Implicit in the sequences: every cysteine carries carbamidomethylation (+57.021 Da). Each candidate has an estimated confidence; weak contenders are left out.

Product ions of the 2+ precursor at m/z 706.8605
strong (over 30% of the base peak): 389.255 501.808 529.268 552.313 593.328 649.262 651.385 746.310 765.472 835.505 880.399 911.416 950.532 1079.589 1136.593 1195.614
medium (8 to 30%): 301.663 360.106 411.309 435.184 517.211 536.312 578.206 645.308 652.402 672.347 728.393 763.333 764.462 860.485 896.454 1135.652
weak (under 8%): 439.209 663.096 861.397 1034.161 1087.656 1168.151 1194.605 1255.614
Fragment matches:
* 389.255 = y3
* 552.313 = y4
* 651.385 = y5
* 764.462 = y6
* 835.505 = y7
* 950.532 = y8
* 1079.589 = y9
* 1194.605 = y10
* 578.206 = b5
* 861.397 = b8
* 360.106 = DED internal
Assignment: AFDEDALVYTIR
Conf.: very strong, 99%
Precursor mass error: +5.7 ppm; Cleavages seen: 8 of 11; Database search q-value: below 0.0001; Residues the ladder does not order: A1-F2, T10-R12

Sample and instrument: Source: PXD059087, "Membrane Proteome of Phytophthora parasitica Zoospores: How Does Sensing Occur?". The sample was obtained from Phytophthora nicotianae. Experimental condition: material: zoospore flagella membrane fraction; time: zoospore stage; medium: V8 liquid medium, then 2% water agar for 7 days, zoospores released in water; extract: membrane-enriched (Mem-PER), SDS-PAGE gel band in-gel tryptic digest. The peptides come from proteins digested with trypsin. For these measurements the instrument was timsTOF Pro.